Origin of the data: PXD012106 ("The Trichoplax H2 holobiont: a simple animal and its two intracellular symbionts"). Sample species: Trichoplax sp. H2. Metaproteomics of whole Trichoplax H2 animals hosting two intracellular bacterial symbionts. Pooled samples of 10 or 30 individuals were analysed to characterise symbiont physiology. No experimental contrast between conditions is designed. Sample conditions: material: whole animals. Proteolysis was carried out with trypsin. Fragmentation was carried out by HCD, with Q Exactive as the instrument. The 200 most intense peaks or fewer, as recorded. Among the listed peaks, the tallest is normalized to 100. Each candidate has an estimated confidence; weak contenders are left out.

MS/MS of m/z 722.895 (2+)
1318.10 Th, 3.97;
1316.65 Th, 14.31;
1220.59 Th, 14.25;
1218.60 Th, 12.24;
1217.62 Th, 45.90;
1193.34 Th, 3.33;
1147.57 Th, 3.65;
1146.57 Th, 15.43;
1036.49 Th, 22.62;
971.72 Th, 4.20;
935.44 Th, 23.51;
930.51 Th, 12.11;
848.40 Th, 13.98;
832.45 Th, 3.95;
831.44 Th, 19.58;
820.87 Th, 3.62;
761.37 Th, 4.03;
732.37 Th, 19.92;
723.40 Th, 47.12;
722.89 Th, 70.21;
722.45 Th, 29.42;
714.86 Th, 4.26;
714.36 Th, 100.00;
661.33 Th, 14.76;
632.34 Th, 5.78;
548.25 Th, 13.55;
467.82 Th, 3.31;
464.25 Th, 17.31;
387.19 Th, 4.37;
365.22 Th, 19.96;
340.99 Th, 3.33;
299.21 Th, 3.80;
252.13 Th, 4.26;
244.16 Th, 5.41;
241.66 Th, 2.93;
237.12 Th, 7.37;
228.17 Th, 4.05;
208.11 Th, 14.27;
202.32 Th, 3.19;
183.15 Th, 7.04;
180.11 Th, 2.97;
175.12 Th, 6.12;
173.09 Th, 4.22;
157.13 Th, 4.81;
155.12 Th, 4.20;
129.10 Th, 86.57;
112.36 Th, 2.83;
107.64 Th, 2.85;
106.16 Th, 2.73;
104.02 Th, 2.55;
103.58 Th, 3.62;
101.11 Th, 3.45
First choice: KVASEVVAISC[Carbamidomethyl]GPK
Confidence: 0.99
PTMs: carbamidomethylation on C11
Backbone bonds with an ion: 8 of 13
What each peak is:
* 101.11 = a1
* 129.10 = y1-18
* 228.17 = b2
* 244.16 = y2
* 299.21 = b3
* 387.19 = int(VASE)
* 548.25 = y5
* 661.33 = y6
* 714.36 = y7-18
* 722.89 = p^2
* 723.40 = p^2 13C
* 732.37 = y7
* 831.44 = y8
* 832.45 = y8 13C
* 930.51 = y9
* 1146.57 = y11
* 1147.57 = y11 13C
* 1217.62 = y12